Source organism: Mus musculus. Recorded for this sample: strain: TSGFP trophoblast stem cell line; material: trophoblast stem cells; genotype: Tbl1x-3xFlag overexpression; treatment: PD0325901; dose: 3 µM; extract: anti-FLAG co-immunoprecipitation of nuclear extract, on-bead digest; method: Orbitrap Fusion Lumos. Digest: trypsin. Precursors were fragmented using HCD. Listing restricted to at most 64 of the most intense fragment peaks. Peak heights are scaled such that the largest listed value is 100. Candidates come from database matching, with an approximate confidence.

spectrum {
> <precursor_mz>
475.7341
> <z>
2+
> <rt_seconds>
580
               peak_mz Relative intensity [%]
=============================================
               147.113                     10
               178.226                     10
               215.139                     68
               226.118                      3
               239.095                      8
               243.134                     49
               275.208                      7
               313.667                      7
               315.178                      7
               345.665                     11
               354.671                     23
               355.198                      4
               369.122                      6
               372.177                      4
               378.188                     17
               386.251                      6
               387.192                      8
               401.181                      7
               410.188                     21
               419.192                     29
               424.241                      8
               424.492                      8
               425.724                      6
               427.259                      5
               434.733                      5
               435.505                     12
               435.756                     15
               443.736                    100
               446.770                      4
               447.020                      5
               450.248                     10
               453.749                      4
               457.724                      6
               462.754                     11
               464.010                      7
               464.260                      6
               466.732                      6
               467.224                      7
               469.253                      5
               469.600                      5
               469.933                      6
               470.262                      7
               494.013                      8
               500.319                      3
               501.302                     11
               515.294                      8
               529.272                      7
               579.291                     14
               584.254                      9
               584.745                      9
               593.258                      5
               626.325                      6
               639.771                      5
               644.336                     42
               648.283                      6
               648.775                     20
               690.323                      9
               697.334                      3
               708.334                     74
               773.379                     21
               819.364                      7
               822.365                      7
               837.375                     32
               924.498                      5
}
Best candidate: LEEEM[+15.9949]RK, 95%
Modified residues: oxidation on M5 | Formula: C38H67N11O15S | Bonds covered: 5 of 6 | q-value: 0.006 | Residues whose order the peaks leave open: M5-R6
Peak labels: 147.11 [y1 +K], 450.25 [y3 +M[+15.9949]R], 579.29 [y4 +E], 708.33 [y5 +E], 354.67 [y5 2+], 837.38 [y6 +E], 419.19 [y6 2+], 243.13 [b2 +LE], 372.18 [b3 +E], 386.25 [y3-CH4SO], 515.29 [y4-CH4SO], 644.34 [y5-CH4SO], 690.32 [y5-H2O], 345.67 [y5-H2O 2+], 773.38 [y6-CH4SO], 819.36 [y6-H2O], 387.19 [y6-CH4SO 2+], 410.19 [y6-H2O 2+], 584.25 [b5-CH4SO], 215.14 [a2], 443.74 [prec-CH4SO 2+], 466.73 [prec-H2O 2+], 467.22 [prec-NH3 2+]